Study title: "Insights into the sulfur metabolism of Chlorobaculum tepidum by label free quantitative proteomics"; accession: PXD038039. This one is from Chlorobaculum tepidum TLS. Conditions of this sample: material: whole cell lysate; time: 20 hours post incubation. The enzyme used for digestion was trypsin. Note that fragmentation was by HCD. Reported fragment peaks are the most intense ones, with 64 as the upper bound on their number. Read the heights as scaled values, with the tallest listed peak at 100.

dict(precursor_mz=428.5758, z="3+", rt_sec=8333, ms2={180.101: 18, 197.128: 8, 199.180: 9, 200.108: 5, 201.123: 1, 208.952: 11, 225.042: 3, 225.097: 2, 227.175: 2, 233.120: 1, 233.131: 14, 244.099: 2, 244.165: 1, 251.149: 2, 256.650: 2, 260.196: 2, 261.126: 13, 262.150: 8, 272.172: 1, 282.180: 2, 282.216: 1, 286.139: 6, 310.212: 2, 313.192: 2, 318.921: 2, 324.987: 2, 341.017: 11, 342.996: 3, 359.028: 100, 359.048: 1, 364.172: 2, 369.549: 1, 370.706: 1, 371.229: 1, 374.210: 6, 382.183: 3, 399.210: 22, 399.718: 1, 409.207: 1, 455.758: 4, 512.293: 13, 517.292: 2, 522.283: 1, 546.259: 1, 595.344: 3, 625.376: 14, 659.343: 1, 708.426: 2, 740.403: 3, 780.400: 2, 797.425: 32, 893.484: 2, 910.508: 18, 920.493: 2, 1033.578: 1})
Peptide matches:
#1 IM(+15.99)ILGDILHSR, probability 99%
Calculated mass: 1282.7067 Da
Explained intensity: 54%
Source protein: Aspartate carbamoyltransferase catalytic subunit (pyrB, Q8KBI7)
Precursor neutral mass: 1282.706 Da
Residues the ladder does not order: I1-M2, S10-R11
Assignments:
197.13	b(2)-64
199.18	int. IL-28
200.11	y(3)^2
225.10	int. HS
227.18	int. IL
233.13	a(2)
251.15	int. LH
256.65	y(4)^2
261.13	b(2)
262.15	y(2)
286.14	int. LGD
310.21	b(3)-64
313.19	y(5)^2
370.71	y(6)^2
374.21	b(3)
382.18	y(3)-17
399.21	y(3)
455.76	y(8)^2
512.29	y(4)
595.34	b(6)-64
625.38	y(5)
659.34	b(6)
708.43	b(7)-64
740.40	y(6)
780.40	y(7)-17
797.43	y(7)
893.48	y(8)-17
910.51	y(8)